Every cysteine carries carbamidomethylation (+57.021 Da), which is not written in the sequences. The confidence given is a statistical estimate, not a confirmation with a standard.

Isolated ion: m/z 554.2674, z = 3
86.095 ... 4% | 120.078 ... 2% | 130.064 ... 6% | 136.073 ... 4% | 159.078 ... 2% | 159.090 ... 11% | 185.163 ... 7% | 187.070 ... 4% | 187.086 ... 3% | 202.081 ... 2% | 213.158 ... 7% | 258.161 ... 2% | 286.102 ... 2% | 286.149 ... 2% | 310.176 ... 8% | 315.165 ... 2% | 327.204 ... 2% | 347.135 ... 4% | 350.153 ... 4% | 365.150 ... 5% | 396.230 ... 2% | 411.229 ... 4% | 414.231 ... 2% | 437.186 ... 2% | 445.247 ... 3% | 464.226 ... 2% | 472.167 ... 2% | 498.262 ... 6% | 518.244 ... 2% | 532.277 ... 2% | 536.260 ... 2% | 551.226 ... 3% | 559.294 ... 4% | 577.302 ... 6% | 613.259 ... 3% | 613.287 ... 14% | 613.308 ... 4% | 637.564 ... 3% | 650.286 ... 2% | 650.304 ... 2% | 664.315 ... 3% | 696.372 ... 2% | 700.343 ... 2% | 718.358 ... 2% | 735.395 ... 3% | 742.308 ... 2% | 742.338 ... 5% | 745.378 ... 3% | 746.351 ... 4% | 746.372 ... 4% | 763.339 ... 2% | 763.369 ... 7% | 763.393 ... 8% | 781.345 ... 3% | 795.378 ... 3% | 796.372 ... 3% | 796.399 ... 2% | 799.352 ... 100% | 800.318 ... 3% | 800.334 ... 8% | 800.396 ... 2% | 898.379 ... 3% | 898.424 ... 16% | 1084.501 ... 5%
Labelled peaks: {"310.176": "y2 +YK", "411.229": "y3 +T", "498.262": "y4 +S", "613.287": "y5 +D", "742.338": "y6 +E", "799.352": "y7 +G", "898.424": "y8 +V", "1084.501": "y9 +W", "213.158": "b2 +VL", "327.204": "b3 +N", "414.231": "b4 +S", "577.302": "b5 +Y", "763.369": "b6 +W", "781.345": "y7-H2O", "396.230": "b4-H2O", "559.294": "b5-H2O", "745.378": "b6-H2O", "746.351": "b6-NH3", "185.163": "a2", "202.081": "NS internal", "347.135": "NSY-H2O internal", "350.153": "YW internal", "365.150": "NSY internal", "437.186": "SYW internal", "551.226": "NSYW internal", "86.095": "L/I immonium", "136.073": "Y immonium", "159.090": "W immonium"}
Ranking:
#1 VLNSYWVGEDSTYK 99%
Modifications: none | Chemical formula: C76H109N17O25 | Calculated monoisotopic mass: 1659.7781 Da | Precursor error: +1.4 ppm | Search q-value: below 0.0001 | Species: Homo sapiens | Precursor neutral mass: 1659.780 Da | Residues the ladder does not order: V1-L2, Y13-K14

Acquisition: organism=Homo sapiens. Sample details: material: induced pluripotent stem cells; strain: 32R1-P32. The peptides result from digestion with trypsin. Measurements were performed with TripleTOF 5600 as the instrument.